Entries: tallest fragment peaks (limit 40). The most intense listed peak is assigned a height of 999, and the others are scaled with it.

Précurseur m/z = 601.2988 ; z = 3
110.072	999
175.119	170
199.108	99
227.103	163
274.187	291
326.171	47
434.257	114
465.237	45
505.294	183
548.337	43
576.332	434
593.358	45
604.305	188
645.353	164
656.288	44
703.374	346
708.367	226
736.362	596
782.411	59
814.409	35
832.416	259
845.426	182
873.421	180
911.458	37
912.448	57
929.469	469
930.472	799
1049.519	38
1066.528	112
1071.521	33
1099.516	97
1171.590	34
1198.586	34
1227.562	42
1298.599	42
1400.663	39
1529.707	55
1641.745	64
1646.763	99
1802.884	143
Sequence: (tmtpro)-EAAC(cam)HPEVSNEVR
Reliability: 0.99
Close rivals: -
Elemental formula: C68[13C]7H121N21[15N]2O26S; Precursor mass error: -0.2 ppm; Matched intensity: 77%; Cleavages seen: 10 of 12; Residues the ladder does not order: S9-E11
Assignments: imm(H) = 110.072, y1 = 175.119, int PE-28 = 199.108, int PE = 227.103, y2 = 274.187, int PEV = 326.171, b1 = 434.257, y8^2 = 465.237, b2 = 505.294, a3 = 548.337, b3 = 576.332, y5 = 604.305, int PEVSNE = 656.288, y6 = 703.374, a4 = 708.367, b4 = 736.362, y7-18 = 814.409, y7 = 832.416, a5 = 845.426, b5 = 873.421, y8-18 = 911.458, y8-17 = 912.448, y8 = 929.469, y9 = 1066.528, a7 = 1071.521, b7 = 1099.516, b8 = 1198.586

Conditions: Sampled organism(s): Python bivittatus. Sample details: material: heart ventricle tissue; mixed: pooled feeding timepoints (TMT multiplex). The proteins were cleaved with trypsin. Source instrument: Q Exactive HF-X. Note that fragments of known charge are reported as if singly charged.